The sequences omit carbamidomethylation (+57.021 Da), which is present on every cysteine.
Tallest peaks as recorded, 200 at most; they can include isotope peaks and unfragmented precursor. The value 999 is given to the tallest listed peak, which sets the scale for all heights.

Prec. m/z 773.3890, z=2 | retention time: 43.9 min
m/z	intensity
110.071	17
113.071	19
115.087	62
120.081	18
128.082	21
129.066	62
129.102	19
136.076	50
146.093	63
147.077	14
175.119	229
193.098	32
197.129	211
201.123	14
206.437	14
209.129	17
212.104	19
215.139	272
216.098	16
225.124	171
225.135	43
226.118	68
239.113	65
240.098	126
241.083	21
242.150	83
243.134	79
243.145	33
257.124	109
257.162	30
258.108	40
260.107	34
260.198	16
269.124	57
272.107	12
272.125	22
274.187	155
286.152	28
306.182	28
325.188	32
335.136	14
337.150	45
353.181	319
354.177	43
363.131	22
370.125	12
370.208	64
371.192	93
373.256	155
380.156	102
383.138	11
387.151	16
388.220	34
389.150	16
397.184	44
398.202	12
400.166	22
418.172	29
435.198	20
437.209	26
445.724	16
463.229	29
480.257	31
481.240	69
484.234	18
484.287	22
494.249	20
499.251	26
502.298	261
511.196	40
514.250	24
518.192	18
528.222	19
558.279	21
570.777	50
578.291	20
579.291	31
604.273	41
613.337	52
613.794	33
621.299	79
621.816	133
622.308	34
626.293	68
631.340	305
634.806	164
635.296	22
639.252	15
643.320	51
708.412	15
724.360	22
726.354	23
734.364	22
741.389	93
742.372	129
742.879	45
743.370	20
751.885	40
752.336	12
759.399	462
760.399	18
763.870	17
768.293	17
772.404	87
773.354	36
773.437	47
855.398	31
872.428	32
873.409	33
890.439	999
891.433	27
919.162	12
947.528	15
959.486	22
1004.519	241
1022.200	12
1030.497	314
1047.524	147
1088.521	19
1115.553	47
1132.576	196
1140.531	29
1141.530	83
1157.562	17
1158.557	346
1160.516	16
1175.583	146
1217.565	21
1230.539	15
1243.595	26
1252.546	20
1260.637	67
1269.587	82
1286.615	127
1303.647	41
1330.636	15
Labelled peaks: 175.119 [y1 +R]; 274.187 [y2 +V]; 373.256 [y3 +V]; 502.298 [y4 +E]; 631.340 [y5 +E]; 759.399 [y6 +Q]; 890.439 [y7 +M]; 445.724 [y7++]; 1047.524 [y8 +R(+0.98)]; 1175.583 [y9 +Q]; 1303.647 [y10 +Q]; 243.134 [b2 +EL]; 371.192 [b3 +Q]; 499.251 [b4 +Q]; 257.162 [y2-NH3]; 484.287 [y4-H2O]; 741.389 [y6-H2O]; 742.372 [y6-NH3]; 872.428 [y7-H2O]; 873.409 [y7-NH3]; 437.209 [y7-NH3++]; 1030.497 [y8-NH3]; 1157.562 [y9-H2O]; 1158.557 [y9-NH3]; 579.291 [y9-H2O++]; 1286.615 [y10-NH3]; 643.320 [y10-H2O++]; 225.124 [b2-H2O]; 353.181 [b3-H2O]; 481.240 [b4-H2O]; 215.139 [a2]; 240.098 [int(QE-H2O)]; 242.150 [int(LQ)]; 257.124 [int(QQ)]; 258.108 [int(QE)]; 260.107 [int(MQ)]; 286.152 [int(QR(+0.98))]; 370.208 [int(LQQ)]; 387.151 [int(QEE)]; 389.150 [int(MQE)]; 518.192 [int(MQEE)]; 743.370 [y6-NH3 iso1]; 760.399 [y6 iso1]
Proposed peptides:
- ELQQR(+0.98)MQEEVVR, probability 99%
Mods: citrullination on R5
Molecular formula: C63H108N20O23S
Calculated mass: 1544.7617 Da
Explained intensity: 61%
Cleavages seen: 10 of 11
Precursor neutral mass: 1544.763 Da

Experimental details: Origin (species): Homo sapiens. Sample conditions: clinical group: histologically normal; time: adult; material: spinal cord; extract: basic reversed-phase peptide fractionation; method: basic reversed-phase fractionation, LTQ Orbitrap Elite; fraction: 17. Enzyme: trypsin. Fragmentation used: HCD.